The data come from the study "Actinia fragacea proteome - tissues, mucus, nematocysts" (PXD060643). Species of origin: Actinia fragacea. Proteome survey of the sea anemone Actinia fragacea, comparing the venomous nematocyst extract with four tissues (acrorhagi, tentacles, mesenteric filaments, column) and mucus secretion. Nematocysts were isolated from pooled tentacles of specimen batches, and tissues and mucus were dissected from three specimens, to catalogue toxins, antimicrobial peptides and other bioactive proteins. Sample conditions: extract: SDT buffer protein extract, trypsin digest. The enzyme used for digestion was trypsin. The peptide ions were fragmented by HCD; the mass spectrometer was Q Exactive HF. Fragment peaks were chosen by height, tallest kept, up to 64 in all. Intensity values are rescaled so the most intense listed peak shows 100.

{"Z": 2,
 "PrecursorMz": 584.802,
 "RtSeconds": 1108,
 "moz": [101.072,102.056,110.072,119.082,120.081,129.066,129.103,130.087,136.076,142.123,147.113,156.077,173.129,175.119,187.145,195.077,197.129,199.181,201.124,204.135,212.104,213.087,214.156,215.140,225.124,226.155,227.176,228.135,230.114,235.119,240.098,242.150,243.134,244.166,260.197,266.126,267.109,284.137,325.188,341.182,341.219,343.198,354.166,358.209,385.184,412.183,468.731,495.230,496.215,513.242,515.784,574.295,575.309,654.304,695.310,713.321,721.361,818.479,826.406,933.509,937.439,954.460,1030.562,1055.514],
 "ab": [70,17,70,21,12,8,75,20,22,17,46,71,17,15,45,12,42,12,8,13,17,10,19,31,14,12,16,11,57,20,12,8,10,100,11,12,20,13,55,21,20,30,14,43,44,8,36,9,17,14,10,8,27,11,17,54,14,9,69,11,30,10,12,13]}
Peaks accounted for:
Q immonium	101.072
E immonium	102.056
H immonium	110.072
y1	156.077
a2	187.145
b2-H2O	197.129
internal TQ-H2O	212.104
internal QL-CO	214.156
b2	215.140
internal LE-H2O	225.124
internal TQ	230.114
internal QL	242.150
internal LE	243.134
y2-H2O	266.126
y2-NH3	267.109
y2	284.137
b3-H2O	325.188
b3	343.198
y3	385.184
y8-H2O++	468.731
y4-H2O	495.230
y4-NH3	496.215
y4	513.242
y6-H2O	695.310
y6	713.321
y7	826.406
y8-NH3	937.439
y8	954.460
y9	1055.514
Top candidate: ITQLEAQTQH
ID confidence: 0.99
Modified residues: none; Molecular formula: C49H81N15O18; Intensity explained: 57%; Backbone bonds with an ion: 8 of 9; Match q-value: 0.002; Protein: Spectrin alpha chain, non-erythrocytic 1-like (LOC116308157, A0A6P8J9G7); Protein positions: 1660-1669; Measured neutral mass: 1167.589 Da; Cleavage: one end was not made by the enzyme